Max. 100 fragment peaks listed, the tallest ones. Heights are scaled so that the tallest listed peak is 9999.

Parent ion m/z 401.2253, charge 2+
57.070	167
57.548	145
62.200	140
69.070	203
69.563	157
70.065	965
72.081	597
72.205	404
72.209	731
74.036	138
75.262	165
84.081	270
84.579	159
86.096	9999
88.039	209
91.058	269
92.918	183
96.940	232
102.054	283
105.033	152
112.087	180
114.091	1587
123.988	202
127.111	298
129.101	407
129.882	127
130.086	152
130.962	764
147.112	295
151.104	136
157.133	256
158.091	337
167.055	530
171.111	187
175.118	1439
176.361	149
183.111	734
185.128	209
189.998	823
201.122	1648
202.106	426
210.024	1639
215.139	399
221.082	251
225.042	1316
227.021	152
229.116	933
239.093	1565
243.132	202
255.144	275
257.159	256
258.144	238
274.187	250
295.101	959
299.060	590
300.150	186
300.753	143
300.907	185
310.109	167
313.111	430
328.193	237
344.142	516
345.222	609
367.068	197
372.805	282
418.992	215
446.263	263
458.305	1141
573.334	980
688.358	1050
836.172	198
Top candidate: LDDLAVR, probability 0.99
Mods: none; Error: -4.0 ppm; Species: Nitrospira moscoviensis
Fragment matches: immonium V at 72.081 | immonium L/I at 86.096 | immonium D at 88.039 | immonium R-NH3 at 112.087 | internal-LA-CO at 157.133 | y1-NH3+ at 158.091 | internal-AV at 171.111 | y1+ at 175.118 | internal-LA at 185.128 | a2+ at 201.122 | b2+ at 229.116 | y2-NH3+ at 257.159 | y2+ at 274.187 | internal-DLA at 300.150 | y3-NH3+ at 328.193 | b3+ at 344.142 | y3+ at 345.222 | y4+ at 458.305 | y5+ at 573.334 | y6+ at 688.358

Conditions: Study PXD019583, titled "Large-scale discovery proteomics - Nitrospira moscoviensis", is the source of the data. The sample was obtained from Nitrospira moscoviensis. Recorded for this sample: run type: fraction series; strain: M-1; genome: NZ_CP011801.1; material: cells; medium: NOB mineral salts medium with nitrite; setting: membrane bioreactor, steady state; extract: soluble protein fraction, high pH reversed-phase fractionated; fraction: high pH fraction 1. Protein cleavage by trypsin. These spectra were measured on Q Exactive.